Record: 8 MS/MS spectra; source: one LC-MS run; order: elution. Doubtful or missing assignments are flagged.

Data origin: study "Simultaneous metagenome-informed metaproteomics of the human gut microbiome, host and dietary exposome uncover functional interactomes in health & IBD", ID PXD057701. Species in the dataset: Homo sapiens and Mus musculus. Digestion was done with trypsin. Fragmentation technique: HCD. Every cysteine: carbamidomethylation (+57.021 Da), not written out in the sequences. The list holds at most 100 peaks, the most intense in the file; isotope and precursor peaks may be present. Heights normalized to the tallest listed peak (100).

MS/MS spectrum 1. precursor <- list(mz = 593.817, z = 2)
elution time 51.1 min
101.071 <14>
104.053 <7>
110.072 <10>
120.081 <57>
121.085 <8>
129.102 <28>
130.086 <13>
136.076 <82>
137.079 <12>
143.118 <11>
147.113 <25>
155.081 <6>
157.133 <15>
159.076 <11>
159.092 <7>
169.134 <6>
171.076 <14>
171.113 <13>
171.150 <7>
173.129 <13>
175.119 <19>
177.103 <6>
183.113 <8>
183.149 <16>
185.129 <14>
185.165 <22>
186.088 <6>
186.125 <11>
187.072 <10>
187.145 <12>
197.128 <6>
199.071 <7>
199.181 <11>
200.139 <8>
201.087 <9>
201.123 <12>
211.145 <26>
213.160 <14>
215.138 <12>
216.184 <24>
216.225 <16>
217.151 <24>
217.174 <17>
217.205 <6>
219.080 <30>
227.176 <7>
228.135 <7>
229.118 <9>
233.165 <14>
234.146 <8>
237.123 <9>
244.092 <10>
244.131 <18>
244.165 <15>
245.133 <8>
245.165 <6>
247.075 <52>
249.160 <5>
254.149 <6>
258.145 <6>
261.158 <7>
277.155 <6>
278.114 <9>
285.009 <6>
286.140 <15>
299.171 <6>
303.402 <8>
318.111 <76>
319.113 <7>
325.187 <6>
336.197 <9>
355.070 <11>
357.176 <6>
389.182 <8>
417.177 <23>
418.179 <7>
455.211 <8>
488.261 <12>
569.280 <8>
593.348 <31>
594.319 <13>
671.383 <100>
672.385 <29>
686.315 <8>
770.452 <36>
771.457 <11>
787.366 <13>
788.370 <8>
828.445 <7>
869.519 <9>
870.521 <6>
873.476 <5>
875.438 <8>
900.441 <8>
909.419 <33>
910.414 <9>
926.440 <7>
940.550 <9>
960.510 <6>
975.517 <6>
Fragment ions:
ion	m/z
y1 +R	175.119
y6	671.383
y6 2+	336.197
y7 +V	770.452
y8 +V	869.519
y9 +A	940.550
b2 +DM	247.075
b3 +A	318.111
b4 +V	417.177
a2	219.080
a4	389.182
immonium M	104.053
b3 iso1	319.113
b4 iso1	418.179
y6 iso1	672.385
y7 iso1	771.457
y8 iso1	870.521
Proposed sequence: DMAVVPITANR
Confidence in the match: 0.99

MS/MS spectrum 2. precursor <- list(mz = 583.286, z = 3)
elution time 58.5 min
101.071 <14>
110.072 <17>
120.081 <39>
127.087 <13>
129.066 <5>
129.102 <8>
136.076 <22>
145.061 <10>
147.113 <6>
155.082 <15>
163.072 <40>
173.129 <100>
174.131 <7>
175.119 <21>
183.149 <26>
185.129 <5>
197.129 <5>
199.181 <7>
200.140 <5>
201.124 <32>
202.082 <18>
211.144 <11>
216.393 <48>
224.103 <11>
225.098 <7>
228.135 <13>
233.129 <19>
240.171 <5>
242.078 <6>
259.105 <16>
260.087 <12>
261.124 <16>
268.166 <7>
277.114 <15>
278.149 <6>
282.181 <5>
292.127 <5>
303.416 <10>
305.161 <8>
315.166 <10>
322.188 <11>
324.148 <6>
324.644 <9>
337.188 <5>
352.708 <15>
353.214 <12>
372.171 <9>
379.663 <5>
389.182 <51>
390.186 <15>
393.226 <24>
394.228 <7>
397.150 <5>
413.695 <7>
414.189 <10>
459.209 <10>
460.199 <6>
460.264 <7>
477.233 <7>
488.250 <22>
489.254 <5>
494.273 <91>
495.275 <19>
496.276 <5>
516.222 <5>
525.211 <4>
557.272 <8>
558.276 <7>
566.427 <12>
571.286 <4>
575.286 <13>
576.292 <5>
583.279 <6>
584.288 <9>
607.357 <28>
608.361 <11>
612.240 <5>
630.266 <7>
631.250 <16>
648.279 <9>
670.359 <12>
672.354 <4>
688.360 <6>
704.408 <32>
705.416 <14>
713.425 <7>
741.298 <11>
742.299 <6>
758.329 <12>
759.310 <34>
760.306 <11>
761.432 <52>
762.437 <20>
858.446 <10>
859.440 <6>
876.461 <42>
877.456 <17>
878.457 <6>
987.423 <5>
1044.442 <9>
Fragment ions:
ion	m/z
y1 +R	175.119
y2 +F	322.188
y3 +A	393.226
y4 +T	494.273
y5 +I	607.357
y6 +P	704.408
y6 2+	352.708
y7 +G	761.432
y8 +D	876.461
b3 +FSH	372.171
b5 +SG	516.222
b6 +N[Deamidated]	631.250
b7 +Q	759.310
b9 +LD	987.423
b10 +G	1044.442
y2-NH3	305.161
y8-H2O	858.446
b7-H2O	741.298
int. SGN[Deamidated]-H2O	242.078
int. SGN[Deamidated]	260.087
int. GPI	268.166
int. HSGN[Deamidated]	397.150
immonium Q	101.071
immonium H	110.072
immonium F	120.081
y6 2+ iso1	353.214
y3 iso1	394.228
y4 iso1	495.275
y4 iso2	496.276
y5 iso1	608.361
y6 iso1	705.416
b7-H2O iso1	742.299
b7 iso1	760.306
y7 iso1	762.437
Proposed sequence: FSHSGN[Deamidated]QLDGPITAFR
Confidence in the match: 0.95
Next best: FSHSGNQ[Deamidated]LDGPITAFR [0.05]
Localization is not certain.

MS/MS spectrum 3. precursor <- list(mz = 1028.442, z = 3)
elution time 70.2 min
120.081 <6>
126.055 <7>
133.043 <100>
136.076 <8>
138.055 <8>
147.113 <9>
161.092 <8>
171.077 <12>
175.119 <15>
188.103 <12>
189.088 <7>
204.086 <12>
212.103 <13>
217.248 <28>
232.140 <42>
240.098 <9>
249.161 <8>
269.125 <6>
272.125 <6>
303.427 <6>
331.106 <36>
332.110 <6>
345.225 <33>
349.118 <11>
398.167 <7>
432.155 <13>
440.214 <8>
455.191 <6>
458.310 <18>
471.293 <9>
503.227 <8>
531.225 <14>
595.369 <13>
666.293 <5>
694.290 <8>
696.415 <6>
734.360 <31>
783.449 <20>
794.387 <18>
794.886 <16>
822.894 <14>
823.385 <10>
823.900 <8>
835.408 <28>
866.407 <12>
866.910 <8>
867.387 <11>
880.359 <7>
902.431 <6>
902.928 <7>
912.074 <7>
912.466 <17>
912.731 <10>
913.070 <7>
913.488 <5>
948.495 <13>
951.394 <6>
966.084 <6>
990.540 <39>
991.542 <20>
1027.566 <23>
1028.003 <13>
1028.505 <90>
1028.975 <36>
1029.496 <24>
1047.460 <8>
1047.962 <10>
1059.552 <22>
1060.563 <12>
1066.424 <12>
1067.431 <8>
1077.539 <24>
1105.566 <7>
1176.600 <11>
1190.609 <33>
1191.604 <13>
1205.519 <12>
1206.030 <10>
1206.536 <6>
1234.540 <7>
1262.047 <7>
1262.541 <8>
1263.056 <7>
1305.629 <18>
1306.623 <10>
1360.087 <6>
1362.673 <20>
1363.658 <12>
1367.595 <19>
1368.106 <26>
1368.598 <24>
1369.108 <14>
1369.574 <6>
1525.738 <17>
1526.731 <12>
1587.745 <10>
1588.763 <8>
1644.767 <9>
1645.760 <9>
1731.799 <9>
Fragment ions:
ion	m/z
y1 +R	175.119
y2 +G	232.140
y3 +I	345.225
y4 +I	458.310
y5 +H	595.369
y6 +T	696.415
y7 +S	783.449
y9 +FE	1059.552
y10 +M	1190.609
y11 +D	1305.629
y14 +PGQ	1587.745
y14 2+	794.387
y15 +G	1644.767
y15 2+	822.894
y16 +S	1731.799
y16 2+	866.407
y19 2+ +CMA	1047.460
y24 2+	1262.047
y26 2+ +PN	1367.595
b2 +ST	189.088
b3 +C	349.118
b2-H2O	171.077
b3-H2O	331.106
a2	161.092
int. GGP	212.103
int. PNG	269.125
int. PGQD	398.167
int. GQDM	432.155
int. ESTH	455.191
immonium F	120.081
immonium C(cam)	133.043
b3-H2O iso1	332.110
y14 2+ iso1	794.886
y16 2+ iso1	866.910
y19 2+ iso1	1047.962
y9 iso1	1060.563
y10 iso1	1191.604
y24 2+ iso1	1262.541
y11 iso1	1306.623
y26 2+ iso1	1368.106
y26 2+ iso2	1368.598
y26 2+ iso3	1369.108
y15 iso1	1645.760
Proposed sequence: STCPNGGPSMCMASGPGQDMFESTHIIGR selected as M+1
Confidence in the match: 0.99

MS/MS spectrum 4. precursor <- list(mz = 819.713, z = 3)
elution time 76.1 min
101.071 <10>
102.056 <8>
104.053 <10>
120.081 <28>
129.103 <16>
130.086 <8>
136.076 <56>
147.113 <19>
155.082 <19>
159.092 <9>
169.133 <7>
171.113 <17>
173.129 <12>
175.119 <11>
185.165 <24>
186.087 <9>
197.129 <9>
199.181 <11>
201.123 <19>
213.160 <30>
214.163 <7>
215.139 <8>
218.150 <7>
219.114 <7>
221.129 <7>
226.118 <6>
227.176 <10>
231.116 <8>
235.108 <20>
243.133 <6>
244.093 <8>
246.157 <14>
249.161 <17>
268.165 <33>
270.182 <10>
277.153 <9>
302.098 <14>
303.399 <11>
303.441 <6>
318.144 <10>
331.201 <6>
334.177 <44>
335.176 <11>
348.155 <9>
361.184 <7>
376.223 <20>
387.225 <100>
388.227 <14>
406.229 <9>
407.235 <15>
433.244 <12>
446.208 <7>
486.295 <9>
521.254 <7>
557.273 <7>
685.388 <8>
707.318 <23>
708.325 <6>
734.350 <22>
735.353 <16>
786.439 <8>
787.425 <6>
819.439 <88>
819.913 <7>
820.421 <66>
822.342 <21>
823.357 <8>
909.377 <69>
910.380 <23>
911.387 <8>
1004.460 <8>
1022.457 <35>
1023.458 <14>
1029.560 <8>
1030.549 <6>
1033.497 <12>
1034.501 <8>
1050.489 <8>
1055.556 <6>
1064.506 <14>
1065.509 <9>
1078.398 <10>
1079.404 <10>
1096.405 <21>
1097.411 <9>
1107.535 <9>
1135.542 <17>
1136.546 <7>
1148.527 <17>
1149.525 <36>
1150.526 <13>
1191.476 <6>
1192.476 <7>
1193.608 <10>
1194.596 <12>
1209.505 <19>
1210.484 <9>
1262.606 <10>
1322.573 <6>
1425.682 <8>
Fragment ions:
ion	m/z
y1 +K	147.113
y2 +A	218.150
y4 +ST	406.229
y5 +D	521.254
y7 +GE	707.318
y8 +D	822.342
y9 +S	909.377
y10 +L	1022.457
y11 +L	1135.542
b3 +N[Deamidated]GE	302.098
b10	1096.405
b11 +I	1209.505
b12 +L	1322.573
y1-H2O	129.103
y1-NH3	130.086
y2-NH3	201.123
y10-H2O	1004.460
b10-H2O	1078.398
b11-H2O	1191.476
b11-NH3	1192.476
immonium Q	101.071
immonium E	102.056
immonium Y	136.076
y7 iso1	708.325
y9 iso1	910.380
y9 iso2	911.387
y10 iso1	1023.458
b10-H2O iso1	1079.404
b10 iso1	1097.411
y11 iso1	1136.546
Proposed sequence: N[Deamidated]GEYQTDGTEILLLSDGEDSTAK
Confidence in the match: 0.98

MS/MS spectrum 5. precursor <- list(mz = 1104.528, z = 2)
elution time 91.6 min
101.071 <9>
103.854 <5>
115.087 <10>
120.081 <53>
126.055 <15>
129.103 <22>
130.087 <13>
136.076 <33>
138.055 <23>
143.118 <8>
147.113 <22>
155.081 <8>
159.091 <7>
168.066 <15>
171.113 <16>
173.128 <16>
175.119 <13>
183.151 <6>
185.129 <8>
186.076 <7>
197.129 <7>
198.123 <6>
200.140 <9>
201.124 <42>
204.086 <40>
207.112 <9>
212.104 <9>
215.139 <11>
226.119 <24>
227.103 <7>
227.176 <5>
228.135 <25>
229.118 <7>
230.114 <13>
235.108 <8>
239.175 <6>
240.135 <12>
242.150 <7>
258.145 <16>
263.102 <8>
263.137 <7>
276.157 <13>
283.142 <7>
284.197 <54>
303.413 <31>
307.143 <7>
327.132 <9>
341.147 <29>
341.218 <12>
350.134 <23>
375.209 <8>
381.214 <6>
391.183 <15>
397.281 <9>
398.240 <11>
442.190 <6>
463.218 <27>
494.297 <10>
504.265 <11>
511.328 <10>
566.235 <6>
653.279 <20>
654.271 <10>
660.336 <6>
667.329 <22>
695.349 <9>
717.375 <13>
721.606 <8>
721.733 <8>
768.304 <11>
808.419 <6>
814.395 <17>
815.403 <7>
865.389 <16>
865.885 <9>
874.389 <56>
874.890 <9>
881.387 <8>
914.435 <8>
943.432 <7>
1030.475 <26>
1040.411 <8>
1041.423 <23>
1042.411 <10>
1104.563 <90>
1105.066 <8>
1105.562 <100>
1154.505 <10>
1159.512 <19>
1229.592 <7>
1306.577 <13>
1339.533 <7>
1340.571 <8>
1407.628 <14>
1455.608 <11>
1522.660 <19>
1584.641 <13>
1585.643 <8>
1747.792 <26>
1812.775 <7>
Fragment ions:
ion	m/z
y1 +K	147.113
y2 +C	307.143
y4 +MQ	566.235
y5 +S	653.279
y6 +N[Deamidated]	768.304
y7 +L	881.387
y8 +C	1041.423
y9 +I	1154.505
y11 +GE	1340.571
y12 +D	1455.608
y13 +E	1584.641
b2 +GL	171.113
b3 +I	284.197
b4 +I	397.281
b5 +N	511.328
y1-H2O	129.103
y1-NH3	130.087
b5-NH3	494.297
a2	143.118
immonium Q	101.071
y13 iso1	1585.643
Proposed sequence: GLIINLEDGEICLN[Deamidated]SMQCK
Confidence in the match: 0.95

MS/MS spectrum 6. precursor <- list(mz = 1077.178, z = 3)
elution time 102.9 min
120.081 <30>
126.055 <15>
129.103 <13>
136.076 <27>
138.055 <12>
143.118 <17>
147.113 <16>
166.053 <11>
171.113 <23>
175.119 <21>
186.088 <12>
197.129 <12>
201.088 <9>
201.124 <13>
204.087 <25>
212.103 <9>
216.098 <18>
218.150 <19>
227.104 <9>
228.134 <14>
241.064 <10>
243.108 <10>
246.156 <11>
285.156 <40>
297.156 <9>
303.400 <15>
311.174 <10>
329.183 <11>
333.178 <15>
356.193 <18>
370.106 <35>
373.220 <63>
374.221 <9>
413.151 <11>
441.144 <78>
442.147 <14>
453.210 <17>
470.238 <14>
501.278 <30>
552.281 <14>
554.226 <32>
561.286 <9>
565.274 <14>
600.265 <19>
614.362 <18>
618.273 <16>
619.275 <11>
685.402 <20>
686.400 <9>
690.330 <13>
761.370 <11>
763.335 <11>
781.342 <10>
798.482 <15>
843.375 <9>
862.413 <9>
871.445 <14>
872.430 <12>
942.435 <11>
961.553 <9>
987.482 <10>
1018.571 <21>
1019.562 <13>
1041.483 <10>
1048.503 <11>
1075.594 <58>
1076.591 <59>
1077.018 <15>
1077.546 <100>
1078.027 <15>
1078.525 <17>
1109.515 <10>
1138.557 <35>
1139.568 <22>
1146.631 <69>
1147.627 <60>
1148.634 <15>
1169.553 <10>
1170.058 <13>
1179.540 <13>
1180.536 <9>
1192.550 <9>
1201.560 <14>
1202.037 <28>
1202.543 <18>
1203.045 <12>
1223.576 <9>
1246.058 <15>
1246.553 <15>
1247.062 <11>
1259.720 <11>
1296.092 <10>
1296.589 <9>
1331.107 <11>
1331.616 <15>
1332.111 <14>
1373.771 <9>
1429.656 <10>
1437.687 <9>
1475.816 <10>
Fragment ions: -
Proposed sequence: unassigned

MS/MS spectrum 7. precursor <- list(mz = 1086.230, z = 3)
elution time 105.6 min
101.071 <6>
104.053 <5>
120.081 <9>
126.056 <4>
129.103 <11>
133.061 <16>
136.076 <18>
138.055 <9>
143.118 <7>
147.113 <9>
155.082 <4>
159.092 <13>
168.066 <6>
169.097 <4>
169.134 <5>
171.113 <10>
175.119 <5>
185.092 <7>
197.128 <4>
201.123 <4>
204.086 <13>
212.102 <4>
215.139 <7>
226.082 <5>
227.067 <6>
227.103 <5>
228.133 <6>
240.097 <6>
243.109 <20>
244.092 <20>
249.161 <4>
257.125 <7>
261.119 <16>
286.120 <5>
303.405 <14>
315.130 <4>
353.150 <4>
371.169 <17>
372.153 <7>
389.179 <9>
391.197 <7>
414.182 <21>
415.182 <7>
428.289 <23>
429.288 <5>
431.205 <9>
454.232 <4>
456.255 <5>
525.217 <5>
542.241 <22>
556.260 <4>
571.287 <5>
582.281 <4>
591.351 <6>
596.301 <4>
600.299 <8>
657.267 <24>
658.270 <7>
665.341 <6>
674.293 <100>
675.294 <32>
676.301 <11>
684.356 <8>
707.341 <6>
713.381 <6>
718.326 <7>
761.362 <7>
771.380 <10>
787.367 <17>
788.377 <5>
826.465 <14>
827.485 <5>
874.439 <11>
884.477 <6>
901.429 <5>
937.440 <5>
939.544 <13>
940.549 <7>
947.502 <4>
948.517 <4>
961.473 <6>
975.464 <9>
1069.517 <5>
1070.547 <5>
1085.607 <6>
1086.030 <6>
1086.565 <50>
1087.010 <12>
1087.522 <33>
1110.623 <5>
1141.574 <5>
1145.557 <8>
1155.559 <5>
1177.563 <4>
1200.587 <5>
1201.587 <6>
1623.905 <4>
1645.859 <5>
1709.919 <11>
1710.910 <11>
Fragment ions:
ion	m/z
y1 +N	133.061
y2 +Q	261.119
y3 +Q	389.179
y6 +PGM	674.293
y7 +L	787.367
y8 +N	901.429
y10 +IY	1177.563
b2 +AV	171.113
b6	600.299
b7 +L	713.381
b8 +L	826.465
b9 +L	939.544
b16	1709.919
b18 2+ +PS	947.502
y2-H2O	243.109
y2-NH3	244.092
y3-H2O	371.169
y3-NH3	372.153
y6-NH3	657.267
b6-H2O	582.281
a2	143.118
int. PGM	286.120
int. IYN	391.197
int. PGMQ	414.182
int. PGMQQ	542.241
int. PESEL	556.260
int. PSWIYN	761.362
immonium Q	101.071
immonium M	104.053
immonium Y	136.076
immonium W	159.092
int. PGMQ iso1	415.182
y6-NH3 iso1	658.270
y6 iso1	675.294
y6 iso2	676.301
y7 iso1	788.377
b9 iso1	940.549
b16 iso1	1710.910
Proposed sequence: AVDQSVLLLKPESELSPSWIYNLPGMQQN
Confidence in the match: 0.99

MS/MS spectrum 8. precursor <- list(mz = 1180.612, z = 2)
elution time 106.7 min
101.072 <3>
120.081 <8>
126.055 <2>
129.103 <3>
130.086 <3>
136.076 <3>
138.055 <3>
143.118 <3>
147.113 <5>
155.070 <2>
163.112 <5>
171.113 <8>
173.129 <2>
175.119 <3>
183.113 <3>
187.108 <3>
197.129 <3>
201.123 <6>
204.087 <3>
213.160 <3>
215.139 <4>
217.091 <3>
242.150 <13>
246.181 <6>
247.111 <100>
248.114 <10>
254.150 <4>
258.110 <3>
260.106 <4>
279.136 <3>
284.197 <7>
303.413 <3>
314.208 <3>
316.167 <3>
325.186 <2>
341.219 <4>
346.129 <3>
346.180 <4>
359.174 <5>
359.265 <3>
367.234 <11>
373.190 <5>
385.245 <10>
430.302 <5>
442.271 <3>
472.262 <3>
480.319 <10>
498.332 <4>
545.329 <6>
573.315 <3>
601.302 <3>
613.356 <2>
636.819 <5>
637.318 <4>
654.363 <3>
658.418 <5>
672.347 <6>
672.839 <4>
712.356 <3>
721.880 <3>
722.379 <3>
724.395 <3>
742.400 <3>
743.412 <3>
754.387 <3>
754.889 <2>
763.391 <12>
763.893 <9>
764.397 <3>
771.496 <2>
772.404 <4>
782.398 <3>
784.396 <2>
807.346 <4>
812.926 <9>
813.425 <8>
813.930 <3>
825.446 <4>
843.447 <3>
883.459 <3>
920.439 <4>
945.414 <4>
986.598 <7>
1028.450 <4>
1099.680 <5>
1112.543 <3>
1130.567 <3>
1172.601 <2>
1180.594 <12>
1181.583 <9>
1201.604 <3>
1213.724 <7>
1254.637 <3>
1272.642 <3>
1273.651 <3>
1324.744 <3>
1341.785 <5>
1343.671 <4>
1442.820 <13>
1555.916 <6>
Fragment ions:
ion	m/z
y2 +PM	247.111
y3 +V	346.180
b2 +AV	171.113
b3 +L	284.197
b4 +T	385.245
b5 +I	498.332
b6 +D	613.356
b7 +E	742.400
b8 +T	843.447
b11 +GTE	1130.567
b12 +A	1201.604
b13 +A	1272.642
b14 +A	1343.671
b4-H2O	367.234
b5-H2O	480.319
b7-H2O	724.395
b11-H2O	1112.543
a2	143.118
int. AAV	242.150
int. VLT	314.208
int. VLQ	341.219
int. QMV	359.174
int. LQM	373.190
int. VLQM	472.262
immonium Q	101.072
y2 iso1	248.114
b13 iso1	1273.651
Proposed sequence: AVLTIDETGTEAAAVTVLQMVPM
Confidence in the match: 0.99